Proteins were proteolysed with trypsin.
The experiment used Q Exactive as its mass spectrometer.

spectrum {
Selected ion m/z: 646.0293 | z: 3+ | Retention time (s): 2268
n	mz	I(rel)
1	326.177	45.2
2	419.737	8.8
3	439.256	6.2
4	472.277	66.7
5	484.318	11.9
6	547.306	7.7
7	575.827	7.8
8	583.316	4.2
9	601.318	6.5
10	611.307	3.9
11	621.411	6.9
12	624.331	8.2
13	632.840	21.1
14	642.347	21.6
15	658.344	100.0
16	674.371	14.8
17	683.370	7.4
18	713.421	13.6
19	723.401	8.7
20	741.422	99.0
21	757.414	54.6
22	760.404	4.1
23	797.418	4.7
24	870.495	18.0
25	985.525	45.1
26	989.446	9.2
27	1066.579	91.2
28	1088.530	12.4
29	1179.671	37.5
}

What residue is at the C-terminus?
K = lysine.

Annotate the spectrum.
y6 658.344, b7 741.422, b10 1066.579, y4 472.277, y7 757.414, b3-NH3 326.177, y9 985.525, b11 1179.671, b6 642.347, y8 870.495, a7 713.421, b8²⁺ 419.737, b7-H2O 723.401, b6-H2O 624.331, y5 601.318, internal IEVP 439.256, y5-H2O 583.316, y14-NH3²⁺ 760.404

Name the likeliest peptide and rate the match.
KVN[Deamidated]GIEVPLDLVGEPLDK
Conf.: fairly high

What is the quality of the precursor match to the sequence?
That is an error of +5.0 ppm, since the calculated m/z is 646.0261.

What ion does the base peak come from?
m/z 658.344 is due to y6, that is, the last 6 residues (GEPLDK), charge 1+.

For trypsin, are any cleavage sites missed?
Yes, 1: after K1.

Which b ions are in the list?
b6, b7, b8, b10 and b11.